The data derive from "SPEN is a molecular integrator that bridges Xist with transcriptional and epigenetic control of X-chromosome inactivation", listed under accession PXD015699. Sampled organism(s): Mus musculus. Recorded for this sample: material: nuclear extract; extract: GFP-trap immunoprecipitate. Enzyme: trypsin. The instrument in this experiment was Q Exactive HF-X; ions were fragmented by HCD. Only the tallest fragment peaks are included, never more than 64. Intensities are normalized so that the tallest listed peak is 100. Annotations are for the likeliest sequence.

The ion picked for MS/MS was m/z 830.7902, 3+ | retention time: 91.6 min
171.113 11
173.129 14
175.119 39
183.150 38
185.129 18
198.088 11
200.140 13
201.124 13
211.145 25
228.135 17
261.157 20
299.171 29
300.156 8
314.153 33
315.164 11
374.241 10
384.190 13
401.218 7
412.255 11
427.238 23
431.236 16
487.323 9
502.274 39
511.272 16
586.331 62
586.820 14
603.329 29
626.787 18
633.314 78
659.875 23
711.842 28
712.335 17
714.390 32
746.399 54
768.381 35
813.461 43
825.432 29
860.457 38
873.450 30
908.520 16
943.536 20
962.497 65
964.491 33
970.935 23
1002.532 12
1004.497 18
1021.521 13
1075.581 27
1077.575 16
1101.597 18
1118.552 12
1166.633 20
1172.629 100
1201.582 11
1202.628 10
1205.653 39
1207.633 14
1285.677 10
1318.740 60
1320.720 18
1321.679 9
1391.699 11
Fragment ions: 1172.63 = y10, 633.31 = y5, 962.50 = y8, 1318.74 = b12, 746.40 = y6, 502.27 = y4, 1205.65 = b11, 175.12 = y1, 183.15 = int. LP-CO, 314.15 = int. PLC, 603.33 = b11^2+, 1075.58 = y9, 211.15 = int. LP, 427.24 = int. LPLC, 659.88 = b12^2+, 185.13 = int. AL, 1004.50 = b9-NH3, 511.27 = b9^2+, 431.24 = y3, 586.82 = y10^2+, 1021.52 = b9, 315.16 = int. KDA, 300.16 = int. DAL
ID: LKDALLDHDLALPLCLLMAQQR
Posterior probability: 90%
Modifications: none
Chemical formula: C110H188N30O31S2
Theoretical neutral mass: 2489.3498 Da
Mass error: -0.4 ppm
Share of listed intensity explained: 51%
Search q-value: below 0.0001